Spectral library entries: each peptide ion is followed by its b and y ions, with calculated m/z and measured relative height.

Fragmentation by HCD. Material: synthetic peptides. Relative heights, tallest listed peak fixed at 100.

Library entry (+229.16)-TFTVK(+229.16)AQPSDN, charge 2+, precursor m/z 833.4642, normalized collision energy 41
133.06 | 11 y(1)
248.09 | 8 y(2)
331.22 | 54 b(1)
335.12 | 8 y(3)
432.17 | 30 y(4)
478.29 | 52 b(2)
518.33 | 64 b(5)++
553.85 | 59 b(6)++
579.33 | 100 b(3)
617.88 | 82 b(7)++
678.40 | 67 b(4)
709.92 | 7 b(9)++
767.44 | 28 b(10)++
988.53 | 13 y(7)
1035.66 | 28 b(5)
1087.59 | 3 y(8)
1106.70 | 13 b(6)
1188.64 | 3 y(9)
1234.76 | 10 b(7)
1335.71 | 4 y(10)

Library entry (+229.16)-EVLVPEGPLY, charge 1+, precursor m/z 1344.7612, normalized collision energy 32
359.21 | 12 b(1)
392.22 | 3 y(3)
449.24 | 5 y(4)
458.28 | 28 b(2)
571.37 | 100 b(3)
670.43 | 95 b(4)
675.33 | 24 y(6)
767.49 | 1 b(5)
774.40 | 4 y(7)
896.53 | 8 b(6)
953.55 | 4 b(7)
1163.69 | 1 b(9)

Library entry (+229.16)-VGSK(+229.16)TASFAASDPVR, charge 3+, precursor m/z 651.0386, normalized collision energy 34
175.12 | 16 y(1)
329.24 | 5 b(1)
371.24 | 100 y(3)
415.78 | 2 b(4)++
466.30 | 2 b(5)++
501.82 | 6 b(6)++
545.34 | 7 b(7)++
618.87 | 9 b(8)++
644.34 | 1 y(6)
654.39 | 13 b(9)++
689.91 | 7 b(10)++
715.37 | 1 y(7)
733.42 | 4 b(11)++
790.94 | 86 b(12)++
811.94 | 5 y(14)++
889.00 | 2 b(14)++
949.47 | 1 y(9)

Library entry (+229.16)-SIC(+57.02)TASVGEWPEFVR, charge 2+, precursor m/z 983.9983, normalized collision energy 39
175.12 | 69 y(1)
274.19 | 9 y(2)
317.20 | 100 b(1)
421.26 | 34 y(3)
430.29 | 36 b(2)
550.30 | 3 y(4)
590.32 | 30 b(3)
647.35 | 33 y(5)
691.36 | 20 b(4)
762.40 | 22 b(5)
833.43 | 35 y(6)
849.43 | 26 b(6)
948.50 | 10 b(7)
962.47 | 6 y(7)
1005.52 | 10 b(8)
1019.49 | 13 y(8)
1118.56 | 5 y(9)
1134.57 | 20 b(9)
1205.59 | 8 y(10)
1276.63 | 6 y(11)
1320.65 | 5 b(10)
1377.68 | 6 y(12)
1537.71 | 5 y(13)

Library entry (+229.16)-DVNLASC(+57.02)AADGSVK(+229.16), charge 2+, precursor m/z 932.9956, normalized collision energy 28
345.20 | 29 b(1)
376.28 | 54 y(1)
444.27 | 21 b(2)
475.34 | 13 y(2)
558.31 | 27 b(3)
562.38 | 8 y(3)
619.40 | 100 y(4)
671.39 | 32 b(4)
734.42 | 14 y(5)
742.43 | 34 b(5)
805.46 | 11 y(6)
829.46 | 14 b(6)
876.50 | 11 y(7)
989.49 | 11 b(7)
1036.53 | 11 y(8)
1060.53 | 10 b(8)
1123.56 | 29 y(9)
1131.57 | 7 b(9)
1194.60 | 19 y(10)
1246.59 | 40 b(10)
1307.68 | 6 y(11)
1421.73 | 11 y(12)

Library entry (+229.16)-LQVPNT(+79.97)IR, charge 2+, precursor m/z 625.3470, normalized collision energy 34
175.12 | 68 y(1)
288.20 | 94 y(2)
343.25 | 40 b(1)
471.31 | 53 b(2)
570.38 | 100 b(3)
680.31 | 5 y(5)
781.48 | 19 b(5)

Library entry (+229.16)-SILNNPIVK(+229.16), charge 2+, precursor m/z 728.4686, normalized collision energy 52
317.20 | 100 b(1)
376.28 | 24 y(1)
430.29 | 39 b(2)
475.34 | 12 y(2)
543.37 | 15 b(3)
588.43 | 2 y(3)
657.41 | 13 b(4)
685.48 | 4 y(4)
771.46 | 6 b(5)

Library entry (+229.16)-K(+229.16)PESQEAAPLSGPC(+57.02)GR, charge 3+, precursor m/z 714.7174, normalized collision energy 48
175.12 | 29 y(1)
232.14 | 13 y(2)
245.12 | 2 y(4)++
294.22 | 22 b(1)++
342.74 | 3 b(2)++
392.17 | 5 y(3)
407.27 | 45 b(3)++
450.78 | 32 b(4)++
489.22 | 22 y(4)
514.81 | 69 b(5)++
546.25 | 35 y(5)
579.33 | 100 b(6)++
587.43 | 65 b(1)
614.85 | 44 b(7)++
633.28 | 59 y(6)
650.37 | 22 b(8)++
746.36 | 26 y(7)
813.52 | 9 b(3)
843.41 | 59 y(8)
900.56 | 7 b(4)
914.45 | 16 y(9)
985.49 | 19 y(10)
1028.61 | 6 b(5)
1114.53 | 7 y(11)
1157.66 | 9 b(6)
1228.69 | 5 b(7)
1329.62 | 5 y(13)
1555.72 | 8 y(15)

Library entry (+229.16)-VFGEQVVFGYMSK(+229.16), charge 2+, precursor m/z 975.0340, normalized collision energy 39
329.24 | 100 b(1)
376.28 | 52 y(1)
463.31 | 49 y(2)
476.31 | 38 b(2)
533.33 | 22 b(3)
594.35 | 39 y(3)
662.37 | 55 b(4)
757.41 | 18 y(4)
790.43 | 86 b(5)
814.43 | 48 y(5)
889.50 | 61 b(6)
961.50 | 54 y(6)
988.57 | 38 b(7)
1060.57 | 28 y(7)
1135.63 | 11 b(8)
1159.64 | 12 y(8)
1192.66 | 9 b(9)
1287.70 | 5 y(9)
1355.72 | 4 b(10)
1416.74 | 2 y(10)
1473.76 | 4 y(11)
1486.76 | 2 b(11)
1620.83 | 5 y(12)

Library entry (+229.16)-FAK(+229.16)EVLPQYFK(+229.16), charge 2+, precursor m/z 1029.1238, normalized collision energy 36
376.28 | 45 y(1)
377.24 | 26 b(1)
448.28 | 11 b(2)
517.33 | 7 b(5)++
523.34 | 29 y(2)
573.87 | 14 b(6)++
686.41 | 34 y(3)
767.96 | 8 b(9)++
805.53 | 23 b(3)
814.47 | 6 y(4)
841.01 | 10 y(10)++
841.49 | 9 b(10)++
911.52 | 100 y(5)
934.58 | 54 b(4)
1024.60 | 22 y(6)
1033.64 | 60 b(5)
1123.67 | 10 y(7)
1146.73 | 80 b(6)
1252.71 | 11 y(8)
1371.84 | 9 b(8)
1534.90 | 5 b(9)
1681.01 | 4 y(10)
1681.97 | 4 b(10)

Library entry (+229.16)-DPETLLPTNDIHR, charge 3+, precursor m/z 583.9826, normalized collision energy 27
175.12 | 5 y(1)
312.18 | 3 y(2)
327.67 | 8 y(5)++
345.20 | 6 b(1)
378.19 | 1 y(6)++
425.26 | 6 y(3)
426.72 | 64 y(7)++
483.26 | 9 y(8)++
540.29 | 3 y(4)
571.29 | 9 b(3)
654.33 | 30 y(5)
672.34 | 40 b(4)
755.38 | 10 y(6)
785.42 | 72 b(5)
852.43 | 100 y(7)
898.51 | 28 b(6)
965.52 | 5 y(8)

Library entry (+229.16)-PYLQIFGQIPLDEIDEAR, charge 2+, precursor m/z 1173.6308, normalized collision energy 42
175.12 | 56 y(1)
246.16 | 69 y(2)
327.22 | 5 b(1)
375.20 | 89 y(3)
490.23 | 7 y(4)
490.29 | 100 b(2)
603.37 | 62 b(3)
731.43 | 94 b(4)
844.51 | 30 b(5)
847.38 | 6 y(7)
960.46 | 1 y(8)
991.58 | 10 b(6)
1048.60 | 9 b(7)
1057.52 | 16 y(9)
1170.60 | 4 y(10)
1176.66 | 12 b(8)
1289.75 | 2 b(9)
1355.68 | 6 y(12)
1502.75 | 5 y(13)
1615.83 | 3 y(14)

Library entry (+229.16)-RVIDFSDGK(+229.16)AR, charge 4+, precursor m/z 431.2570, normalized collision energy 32
175.12 | 10 y(1)
193.64 | 4 b(1)++
243.17 | 1 b(2)++
299.72 | 1 b(3)++
330.72 | 38 y(4)++
357.23 | 37 b(4)++
386.27 | 1 b(1)
388.23 | 4 y(5)++
430.76 | 4 b(5)++
431.75 | 100 y(6)++
474.28 | 3 b(6)++
492.96 | 14 b(9)+++
505.29 | 33 y(7)++
516.64 | 12 b(10)+++
531.79 | 28 b(7)++
560.30 | 2 b(8)++
562.80 | 18 y(8)++
619.34 | 4 y(9)++
668.87 | 3 y(10)++
713.45 | 2 b(4)

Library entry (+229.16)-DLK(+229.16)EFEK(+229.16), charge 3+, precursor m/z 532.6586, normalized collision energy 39
345.20 | 100 b(1)
376.28 | 77 y(1)
408.27 | 22 b(3)++
458.28 | 24 b(2)
472.79 | 49 b(4)++
505.32 | 36 y(2)
546.33 | 16 b(5)++
569.85 | 19 y(5)++
610.85 | 31 b(6)++
626.39 | 72 y(6)++
652.39 | 49 y(3)
781.43 | 23 y(4)
944.58 | 4 b(4)
1220.69 | 5 b(6)